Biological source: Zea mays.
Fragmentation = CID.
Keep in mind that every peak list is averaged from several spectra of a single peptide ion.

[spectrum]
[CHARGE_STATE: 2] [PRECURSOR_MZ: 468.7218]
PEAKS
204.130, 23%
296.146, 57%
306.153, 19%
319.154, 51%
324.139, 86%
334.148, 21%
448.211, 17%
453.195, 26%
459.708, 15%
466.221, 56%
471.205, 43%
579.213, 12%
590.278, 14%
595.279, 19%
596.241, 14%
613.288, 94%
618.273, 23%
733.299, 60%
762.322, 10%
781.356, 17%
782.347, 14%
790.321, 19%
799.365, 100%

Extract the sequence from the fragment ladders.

Precursor (2+) at m/z 468.7218: neutral mass 935.429 Da.

The y ions, taken from the C-terminus, build up from water plus a proton (19.018):
y2 204.130: +185.112 = a gap, perhaps G + K
y3 319.154: +115.024 = a mass that would fit D
y4 466.221: +147.067 = F
y5 613.288: +147.067 = F
y6 799.365: +186.077 = W
Step from the last y ion to MH+: 137.07 = H

b series from the N-terminal end, starting value H+ (1.007):
b2 324.139: +323.132 = a gap, perhaps H + W
b3 471.205: +147.066 = F
b4 618.273: +147.068 = F
b5 733.299: +115.026 = a mass that would fit D
b6 790.321: +57.022 = G
Between the last b ion and the whole peptide (MH+ - H2O): 128.10 = K

Combined: HWFF<115.026>GK. These steps give only the mass of each gap.

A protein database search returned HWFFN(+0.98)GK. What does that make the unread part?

Gap 115.026 -> N(+0.98) (115.027)
Total: 935.429 Da calculated, 935.429 Da from the precursor.

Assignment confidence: almost certain
Identified fragments: 204.130 (y2), 296.146 (a2), 306.153 (internal WF-CO), 319.154 (y3), 324.139 (b2), 334.148 (internal WF), 448.211 (y4-H2O), 453.195 (b3-H2O), 459.708 (prec-H2O²⁺), 466.221 (y4), 471.205 (b3), 590.278 (a4), 596.241 (internal WFFN(+0.98)), 613.288 (y5), 618.273 (b4), 733.299 (b5), 762.322 (a6), 782.347 (y6-NH3), 790.321 (b6), 799.365 (y6)